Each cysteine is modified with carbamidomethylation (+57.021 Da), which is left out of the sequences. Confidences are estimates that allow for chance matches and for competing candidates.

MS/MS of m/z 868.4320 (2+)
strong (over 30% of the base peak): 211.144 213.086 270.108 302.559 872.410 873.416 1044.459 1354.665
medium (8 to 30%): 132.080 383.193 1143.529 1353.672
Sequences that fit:
1. LGPDPLVGDPVENEER - strong, 90%
PTMs: none | Calculated mass: 1734.8424 Da | Precursor mass error: +4.0 ppm | Cleavages seen: 4 of 15 | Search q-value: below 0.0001 | Order not shown by the fragments: L1-D4, P5-L6, G8-D9, P10-R16
Peak assignments:
872.410 → y7
1044.459 → y9
211.144 → internal PL
213.086 → internal PD
270.108 → internal GPD
1353.672 → y12
1143.529 → y10
383.193 → b4

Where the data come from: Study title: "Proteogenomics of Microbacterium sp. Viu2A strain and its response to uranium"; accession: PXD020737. The sample was taken from Microbacterium sp. The sample: strain: Viu2A. Cleavage enzyme: trypsin. Instrument used: Q Exactive HF.